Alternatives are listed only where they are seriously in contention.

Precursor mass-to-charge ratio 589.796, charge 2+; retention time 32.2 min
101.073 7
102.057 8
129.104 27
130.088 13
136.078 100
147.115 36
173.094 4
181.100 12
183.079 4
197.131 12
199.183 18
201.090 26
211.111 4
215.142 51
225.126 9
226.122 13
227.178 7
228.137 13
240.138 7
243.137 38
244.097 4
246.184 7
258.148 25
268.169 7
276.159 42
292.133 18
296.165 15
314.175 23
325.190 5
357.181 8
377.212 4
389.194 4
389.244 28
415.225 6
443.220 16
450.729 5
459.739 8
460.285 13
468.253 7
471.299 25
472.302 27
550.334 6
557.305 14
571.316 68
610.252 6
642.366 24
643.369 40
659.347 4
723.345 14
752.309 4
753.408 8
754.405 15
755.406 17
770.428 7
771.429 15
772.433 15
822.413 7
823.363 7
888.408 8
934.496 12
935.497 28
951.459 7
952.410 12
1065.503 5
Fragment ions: y1 147.115, y5 610.252, y6 723.345, y7 822.413, y8 951.459, y9 1065.503, b2 228.137, b3 357.181, y1-H2O 129.104, y1-NH3 130.088, y6-CH4SO 659.347, b2-NH3 211.111, imm(E) 102.057
Ranking:
1) INEVLNM[+15.9949]DSK, highly likely, 90%
Intensity explained: 14%
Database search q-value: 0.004
Species: Carnobacterium maltaromaticum

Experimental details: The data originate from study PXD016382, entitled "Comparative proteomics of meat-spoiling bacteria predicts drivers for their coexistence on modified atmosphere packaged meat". The sample: material: bacterial cells; medium: meat simulation medium; time: exponential growth phase. Digestion was done with trypsin. The instrument in this experiment was Q Exactive HF-X; ions were fragmented by HCD.